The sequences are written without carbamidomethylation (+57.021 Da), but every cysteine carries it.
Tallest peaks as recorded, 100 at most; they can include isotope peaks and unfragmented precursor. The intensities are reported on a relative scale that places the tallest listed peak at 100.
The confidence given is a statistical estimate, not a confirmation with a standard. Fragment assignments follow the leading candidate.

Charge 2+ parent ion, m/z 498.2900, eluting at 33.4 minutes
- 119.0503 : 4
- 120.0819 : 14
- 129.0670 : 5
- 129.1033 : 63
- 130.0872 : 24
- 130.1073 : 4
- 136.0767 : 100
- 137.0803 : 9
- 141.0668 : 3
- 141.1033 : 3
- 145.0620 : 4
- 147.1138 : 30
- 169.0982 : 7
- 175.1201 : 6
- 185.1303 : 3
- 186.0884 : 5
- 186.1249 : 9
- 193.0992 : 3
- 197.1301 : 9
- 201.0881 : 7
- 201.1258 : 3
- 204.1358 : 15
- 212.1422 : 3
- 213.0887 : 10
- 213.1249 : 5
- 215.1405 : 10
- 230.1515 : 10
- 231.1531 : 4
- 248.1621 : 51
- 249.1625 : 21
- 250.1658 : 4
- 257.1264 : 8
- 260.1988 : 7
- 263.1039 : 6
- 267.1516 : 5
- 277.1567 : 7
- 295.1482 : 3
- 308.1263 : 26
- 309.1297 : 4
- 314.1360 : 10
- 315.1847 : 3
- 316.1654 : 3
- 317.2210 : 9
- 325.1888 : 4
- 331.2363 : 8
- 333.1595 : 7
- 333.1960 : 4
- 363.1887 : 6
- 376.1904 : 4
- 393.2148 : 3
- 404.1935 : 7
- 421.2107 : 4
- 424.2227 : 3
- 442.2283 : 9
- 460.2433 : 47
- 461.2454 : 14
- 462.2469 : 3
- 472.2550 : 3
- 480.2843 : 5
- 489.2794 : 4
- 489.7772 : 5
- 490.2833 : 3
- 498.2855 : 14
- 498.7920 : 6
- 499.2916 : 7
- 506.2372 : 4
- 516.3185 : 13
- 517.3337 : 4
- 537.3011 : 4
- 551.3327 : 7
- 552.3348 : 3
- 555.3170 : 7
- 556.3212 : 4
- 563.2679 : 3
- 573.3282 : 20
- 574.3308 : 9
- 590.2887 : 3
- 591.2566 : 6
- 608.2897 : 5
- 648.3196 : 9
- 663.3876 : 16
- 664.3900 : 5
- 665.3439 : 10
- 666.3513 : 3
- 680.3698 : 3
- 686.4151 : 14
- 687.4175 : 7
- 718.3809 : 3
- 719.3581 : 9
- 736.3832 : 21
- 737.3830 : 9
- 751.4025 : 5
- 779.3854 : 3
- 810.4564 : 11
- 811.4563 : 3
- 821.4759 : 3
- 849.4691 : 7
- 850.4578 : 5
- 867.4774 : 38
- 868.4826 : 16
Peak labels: y(1)-H2O at 129.1033, y(8) at 867.4774, y(1) at 147.1138, y(1)-NH3 at 130.0872, b(7) at 736.3832, y(8) iso1 at 868.4826, y(6) at 663.3876, imm. F at 120.0819, y(5) at 516.3185, y(7) at 810.4564, b(6) at 665.3439, y(4)²⁺ at 230.1515, b(7)-NH3 at 719.3581, b(7) iso1 at 737.3830, b(6)-NH3 at 648.3196, b(2) at 186.1249, internal GQA at 257.1264, y(3) at 331.2363, y(2) at 260.1988, internal FGQ at 333.1595, b(2)-NH3 at 169.0982, b(8) at 849.4691, internal FGQA at 404.1935, y(8)-NH3 at 850.4578, p-NH3²⁺ at 489.7772, y(6) iso1 at 664.3900, b(3) at 333.1960, y(1)-H2O iso1 at 130.1073, b(3)-H2O at 315.1847, b(3)-NH3 at 316.1654, y(7) iso1 at 811.4563, p-NH3²⁺ iso1 at 490.2833, a(8) at 821.4759, b(6) iso1 at 666.3513
Candidates, best first:
#1 KGFFGQAIK (confidence 0.99)
Chemical formula: C48H74N12O11; Precursor error: +5.5 ppm; Intensity explained: 39%; From protein: LIM domain kinase 2 (LIMK2, P53671); Residues: 339-347

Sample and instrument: organism=Homo sapiens. How were the ions fragmented? By HCD.